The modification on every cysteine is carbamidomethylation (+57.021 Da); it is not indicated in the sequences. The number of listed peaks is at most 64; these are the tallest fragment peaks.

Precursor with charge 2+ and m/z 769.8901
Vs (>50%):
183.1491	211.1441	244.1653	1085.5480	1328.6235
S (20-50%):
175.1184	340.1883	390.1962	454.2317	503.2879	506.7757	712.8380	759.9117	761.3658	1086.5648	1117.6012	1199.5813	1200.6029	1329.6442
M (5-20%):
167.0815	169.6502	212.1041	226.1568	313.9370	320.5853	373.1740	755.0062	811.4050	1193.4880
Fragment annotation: 390.1962 [y3 +NEK] | 503.2879 [y4 +L] | 761.3658 [y6 +EE] | 1085.5480 [y9 +PNL] | 1199.5813 [y10 +N] | 1328.6235 [y11 +E] | 211.1441 [b2 +PL] | 340.1883 [b3 +E] | 454.2317 [b4 +N] | 373.1740 [y3-NH3] | 712.8380 [y12-NH3++] | 183.1491 [a2] | 212.1041 [int(NP)]
Shortlist:
#1 PLENPNLEELNEK (prob. 0.99)
Formula: C66H107N17O25; Precursor mass error: +2.1 ppm; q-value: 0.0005; Protein match: EAL domain-containing protein (aq_083, O66495); Precursor neutral mass: 1537.766 Da; Order taken from the database: P1-L2, P5-L7, N11-K13

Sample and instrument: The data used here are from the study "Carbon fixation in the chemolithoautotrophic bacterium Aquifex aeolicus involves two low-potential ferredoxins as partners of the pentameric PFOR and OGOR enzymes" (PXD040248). Taxonomy: Aquifex aeolicus. Proteins were cut into peptides with trypsin. Acquisition: HCD on Q Exactive.